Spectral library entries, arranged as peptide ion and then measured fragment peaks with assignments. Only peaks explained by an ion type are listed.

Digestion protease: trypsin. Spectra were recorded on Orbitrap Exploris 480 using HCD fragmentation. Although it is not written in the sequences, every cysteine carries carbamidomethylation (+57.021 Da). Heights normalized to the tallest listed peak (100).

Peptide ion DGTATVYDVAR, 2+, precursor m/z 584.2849
136.076 | 23 [imm(Y)]
143.118 | 9 [int. VA-CO]
145.097 | 7 [int. TA-CO]
171.113 | 11 [int. VA]
173.056 | 12 [b2]
173.092 | 9 [int. TA]
173.128 | 13 [int. TV-CO]
175.119 | 22 [y1]
201.123 | 9 [int. TV]
246.109 | 11 [a3]
246.156 | 9 [y2]
256.093 | 42 [b3-H2O]
274.103 | 29 [b3]
327.130 | 20 [b4-H2O]
345.141 | 5 [b4]
345.225 | 28 [y3]
428.178 | 15 [b5-H2O]
438.732 | 7 [y8-H2O++]
460.252 | 20 [y4]
489.257 | 12 [y9-H2O++]
623.315 | 98 [y5]
722.383 | 63 [y6]
823.431 | 100 [y7]
876.457 | 8 [y8-H2O]
894.468 | 52 [y8]
Reliability: very high

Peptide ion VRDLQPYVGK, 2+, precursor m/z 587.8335
101.071 | 25 [imm(Q)]
129.102 | 76 [y1-H2O]
130.086 | 27 [y1-NH3]
136.076 | 14 [imm(Y)]
147.113 | 60 [y1]
186.124 | 16 [y2-H2O]
204.134 | 83 [y2]
303.203 | 33 [y3]
306.677 | 14 [b5++]
355.203 | 31 [b6++]
563.320 | 25 [y5]
612.347 | 100 [b5]
844.467 | 18 [a7]
872.463 | 61 [b7]
943.536 | 35 [a8]
971.531 | 40 [b8]
1028.560 | 15 [b9]
Reliability: very high